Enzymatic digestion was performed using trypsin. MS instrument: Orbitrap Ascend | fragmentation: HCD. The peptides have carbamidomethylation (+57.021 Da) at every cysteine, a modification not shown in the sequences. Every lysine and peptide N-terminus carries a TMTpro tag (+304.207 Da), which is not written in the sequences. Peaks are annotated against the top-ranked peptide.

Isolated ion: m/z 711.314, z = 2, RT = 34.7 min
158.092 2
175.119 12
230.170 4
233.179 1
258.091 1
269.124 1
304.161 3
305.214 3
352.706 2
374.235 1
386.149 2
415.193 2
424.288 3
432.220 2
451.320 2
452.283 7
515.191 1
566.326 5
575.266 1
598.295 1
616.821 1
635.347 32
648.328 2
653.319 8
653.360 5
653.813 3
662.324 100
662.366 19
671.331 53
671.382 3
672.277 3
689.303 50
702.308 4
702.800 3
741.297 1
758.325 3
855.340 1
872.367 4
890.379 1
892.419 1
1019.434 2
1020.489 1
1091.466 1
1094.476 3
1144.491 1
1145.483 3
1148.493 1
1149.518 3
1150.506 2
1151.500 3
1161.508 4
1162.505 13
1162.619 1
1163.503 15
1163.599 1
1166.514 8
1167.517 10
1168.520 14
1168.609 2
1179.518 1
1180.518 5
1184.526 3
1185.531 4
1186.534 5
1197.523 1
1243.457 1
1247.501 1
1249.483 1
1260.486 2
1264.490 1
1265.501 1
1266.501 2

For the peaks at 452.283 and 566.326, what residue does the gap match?
The gap comes to 114.043. The residue that fits is asparagine (N), residue mass 114.043.

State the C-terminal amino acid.
Arginine, i.e. R.

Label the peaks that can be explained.
175.119 (y1+ +R), 304.161 (y2+ +E), 432.220 (y3+ +Q), 689.303 (y5+ +PC), 452.283 (b1+ +F), 566.326 (b2+ +N), 1247.501 (b7+), 158.092 (y1-NH3+), 415.193 (y3-NH3+), 672.277 (y5-NH3+), 758.325 (y6-H3PO4+), 872.367 (y7-H3PO4+), 635.347 (b3-H3PO4+), 1020.489 (b6-H3PO4+), 424.288 (a1+), 662.324 (p-H3PO4++), 702.308 (p-H2O++), 702.800 (p-NH3++), 258.091 (internal PC), 386.149 (internal PCQ), 515.191 (internal PCQE), 305.214 (cleaved tag)

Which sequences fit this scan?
{"FNS[+79.9663]PCQER": "99%"}